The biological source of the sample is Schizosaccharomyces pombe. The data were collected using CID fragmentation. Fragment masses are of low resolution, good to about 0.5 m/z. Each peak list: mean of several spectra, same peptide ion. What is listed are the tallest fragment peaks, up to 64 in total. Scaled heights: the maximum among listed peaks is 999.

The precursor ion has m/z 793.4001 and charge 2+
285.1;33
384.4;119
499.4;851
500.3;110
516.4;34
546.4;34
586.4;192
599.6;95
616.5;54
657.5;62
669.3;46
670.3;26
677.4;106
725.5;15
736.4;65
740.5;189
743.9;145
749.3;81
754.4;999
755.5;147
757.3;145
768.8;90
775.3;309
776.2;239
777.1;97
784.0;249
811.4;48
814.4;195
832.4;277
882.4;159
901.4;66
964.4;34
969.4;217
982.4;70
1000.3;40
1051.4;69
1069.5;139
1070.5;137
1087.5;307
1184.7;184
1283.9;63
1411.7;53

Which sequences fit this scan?
NTSVSQSQPASPNLR (0.99)

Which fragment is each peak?
499.4 y4, 586.4 y5, 657.5 y6, 754.4 y7, 882.4 y8, 969.4 y9, 1283.9 y12, 832.4 b8, 1000.3 b10, 1087.5 b11, 1411.7 b14, 285.1 b3-18, 814.4 b8-18, 982.4 b10-18, 1069.5 b11-18, 901.4 a9, 384.4 y3-18 or b4-18, 1184.7 y11 or b12, 500.3 y4+i, 755.5 y7+i

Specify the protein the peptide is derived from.
RNA-binding post-transcriptional regulator cip1 (cip1, O42923), residues 391 to 405.